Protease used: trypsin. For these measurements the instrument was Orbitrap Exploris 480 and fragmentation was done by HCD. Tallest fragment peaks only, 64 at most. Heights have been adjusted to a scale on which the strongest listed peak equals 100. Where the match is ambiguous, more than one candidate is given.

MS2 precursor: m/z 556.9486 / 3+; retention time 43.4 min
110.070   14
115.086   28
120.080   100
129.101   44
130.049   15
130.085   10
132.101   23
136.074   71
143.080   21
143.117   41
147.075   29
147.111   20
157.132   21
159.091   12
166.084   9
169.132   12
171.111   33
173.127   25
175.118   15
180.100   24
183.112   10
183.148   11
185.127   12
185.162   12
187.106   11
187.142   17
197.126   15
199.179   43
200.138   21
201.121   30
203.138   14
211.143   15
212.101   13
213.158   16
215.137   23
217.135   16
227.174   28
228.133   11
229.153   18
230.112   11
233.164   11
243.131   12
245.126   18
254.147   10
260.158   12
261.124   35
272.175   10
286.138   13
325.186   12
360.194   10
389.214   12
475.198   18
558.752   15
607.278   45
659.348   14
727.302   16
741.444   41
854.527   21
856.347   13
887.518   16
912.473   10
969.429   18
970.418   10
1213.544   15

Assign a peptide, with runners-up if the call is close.
AASLIPFLEHDDANR - secure, 99%

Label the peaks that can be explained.
y1 = 175.118; y3 = 360.194; y6 = 727.302; y7 = 856.347; y8 = 969.429; y9(2+) = 558.752; y10 = 1213.544; y10(2+) = 607.278; b2 = 143.080; b3 = 230.112; b3-18 = 212.101; b4-18 = 325.186; a2 = 115.086; Imm-H = 110.070; Imm-F = 120.080

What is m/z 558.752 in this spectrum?
The annotation at m/z 558.752 is y9(2+), which stands for the last 9 residues (FLEHDDANR), charge 2+.

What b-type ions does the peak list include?
b2 and b3.